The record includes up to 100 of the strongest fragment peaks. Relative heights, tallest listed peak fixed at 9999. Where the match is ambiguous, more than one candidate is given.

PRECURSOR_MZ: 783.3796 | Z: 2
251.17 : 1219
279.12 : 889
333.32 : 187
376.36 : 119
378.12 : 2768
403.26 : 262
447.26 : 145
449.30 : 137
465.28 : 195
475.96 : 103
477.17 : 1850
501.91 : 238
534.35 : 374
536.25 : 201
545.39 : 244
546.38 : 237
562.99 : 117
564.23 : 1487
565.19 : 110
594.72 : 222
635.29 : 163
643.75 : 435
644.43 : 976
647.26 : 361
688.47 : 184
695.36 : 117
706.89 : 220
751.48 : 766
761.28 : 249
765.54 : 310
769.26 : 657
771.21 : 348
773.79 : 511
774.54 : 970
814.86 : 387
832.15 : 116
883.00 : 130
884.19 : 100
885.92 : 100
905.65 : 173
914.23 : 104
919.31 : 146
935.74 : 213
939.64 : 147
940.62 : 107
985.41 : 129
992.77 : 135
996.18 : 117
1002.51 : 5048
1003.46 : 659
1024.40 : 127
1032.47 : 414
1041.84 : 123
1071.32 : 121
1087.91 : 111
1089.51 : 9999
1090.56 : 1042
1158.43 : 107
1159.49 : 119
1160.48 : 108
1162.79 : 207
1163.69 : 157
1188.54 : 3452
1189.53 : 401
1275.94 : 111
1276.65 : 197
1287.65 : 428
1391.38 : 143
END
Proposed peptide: DYVVSPEELMLDR, 99%
Modifications: none | Calculated monoisotopic mass: 1564.7443 Da | Error: +0.2 ppm | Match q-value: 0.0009
Fragment assignments: 251.17 (a2), 279.12 (b2), 378.12 (b3), 403.26 (y3), 477.17 (b4), 501.91 (y8++), 534.35 (y4), 536.25 (a5), 545.39 (y9++), 564.23 (b5), 565.19 (b5 13C), 594.72 (y10++), 644.43 (y11++), 647.26 (y5), 774.54 (precursor-H2O++), 1002.51 (y8), 1003.46 (y8 13C), 1032.47 (b9), 1089.51 (y9), 1090.56 (y9 13C), 1188.54 (y10), 1189.53 (y10 13C), 1287.65 (y11)

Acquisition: The study's record names Synechococcus sp. and Picosynechococcus sp. PCC 7002. The digest was prepared with trypsin. Instrument = Q Exactive HF-X. Fragment masses are of low resolution, good to about 0.5 m/z.